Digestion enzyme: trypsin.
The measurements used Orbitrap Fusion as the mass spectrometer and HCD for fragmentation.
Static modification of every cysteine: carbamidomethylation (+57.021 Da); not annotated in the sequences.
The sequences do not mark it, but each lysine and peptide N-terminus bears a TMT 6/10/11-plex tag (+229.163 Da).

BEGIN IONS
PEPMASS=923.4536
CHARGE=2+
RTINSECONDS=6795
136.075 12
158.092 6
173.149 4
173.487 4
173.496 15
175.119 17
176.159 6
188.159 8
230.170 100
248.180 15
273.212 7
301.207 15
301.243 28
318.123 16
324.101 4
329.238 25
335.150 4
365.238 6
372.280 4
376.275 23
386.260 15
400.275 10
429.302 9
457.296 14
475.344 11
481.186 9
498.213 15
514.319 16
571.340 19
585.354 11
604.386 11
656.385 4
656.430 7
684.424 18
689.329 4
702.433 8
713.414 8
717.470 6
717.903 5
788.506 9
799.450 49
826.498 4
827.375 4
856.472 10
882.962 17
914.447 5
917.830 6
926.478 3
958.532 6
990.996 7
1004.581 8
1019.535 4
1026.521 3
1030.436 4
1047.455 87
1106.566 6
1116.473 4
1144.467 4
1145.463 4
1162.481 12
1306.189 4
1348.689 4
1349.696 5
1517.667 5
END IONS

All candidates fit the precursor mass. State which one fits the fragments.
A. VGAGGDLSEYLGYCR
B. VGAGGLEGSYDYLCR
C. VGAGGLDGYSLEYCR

C, sequence VGAGGLDGYSLEYCR.

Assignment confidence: 99%
Identified fragments: 136.08 is imm Y, 158.09 is y1-NH3, 175.12 is y1, 230.17 is intact tag, 301.24 is a1, 318.12 is y2-NH3, 324.10 is YC internal, 329.24 is b1, 335.15 is y2, 386.26 is b2, 429.30 is a3, 457.30 is b3, 481.19 is y3-NH3, 498.21 is y3, 514.32 is b4, 571.34 is b5, 656.43 is a6, 684.42 is b6, 799.45 is b7, 827.38 is y6, 856.47 is b8, 914.45 is precursor-H2O++, 1019.54 is b9, 1030.44 is y8-NH3, 1047.46 is y8, 1106.57 is b10, 1144.47 is y9-H2O, 1145.46 is y9-NH3, 1162.48 is y9, 1348.69 is b12, 1349.70 is b12 isotope, 1517.67 is y14